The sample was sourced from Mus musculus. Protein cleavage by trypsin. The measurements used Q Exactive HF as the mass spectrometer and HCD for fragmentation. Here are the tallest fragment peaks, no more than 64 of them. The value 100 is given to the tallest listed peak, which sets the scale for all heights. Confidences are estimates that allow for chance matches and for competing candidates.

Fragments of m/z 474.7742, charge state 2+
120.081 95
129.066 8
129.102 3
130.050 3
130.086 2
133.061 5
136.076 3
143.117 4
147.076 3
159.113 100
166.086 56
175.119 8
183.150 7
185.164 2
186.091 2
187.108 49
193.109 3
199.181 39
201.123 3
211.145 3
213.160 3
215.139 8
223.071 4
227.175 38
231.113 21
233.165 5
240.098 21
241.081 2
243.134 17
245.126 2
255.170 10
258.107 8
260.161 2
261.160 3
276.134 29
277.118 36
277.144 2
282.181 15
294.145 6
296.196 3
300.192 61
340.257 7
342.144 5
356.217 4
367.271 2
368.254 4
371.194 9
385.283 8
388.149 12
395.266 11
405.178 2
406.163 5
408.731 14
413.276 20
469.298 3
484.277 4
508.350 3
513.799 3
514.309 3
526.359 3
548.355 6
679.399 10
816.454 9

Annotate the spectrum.
166.086 is y1 +F | 294.145 is y2 +Q | 187.108 is b2 +SV | 300.192 is b3 +L | 413.276 is b4 +L | 526.359 is b5 +L | 276.134 is y2-18 | 277.118 is y2-17 | 405.178 is y3-18 | 406.163 is y3-17 | 282.181 is b3-18 | 395.266 is b4-18 | 508.350 is b5-18 | 159.113 is a2 | 385.283 is a4 | 185.164 is int VL-28 | 199.181 is int LL-28 | 213.160 is int VL | 215.139 is int LE-28 | 227.175 is int LL | 240.098 is int EQ-18 | 243.134 is int LE | 258.107 is int EQ | 340.257 is int LLL | 356.217 is int LLE | 371.194 is int LEQ | 484.277 is int LLEQ | 120.081 is imm F

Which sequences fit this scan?
SVLLLEQF
P(correct): 0.99
Other candidates: nothing close

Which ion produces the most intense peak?
Peak m/z 159.113 -> a2: the first 2 residues (SV), charge 1+, minus CO.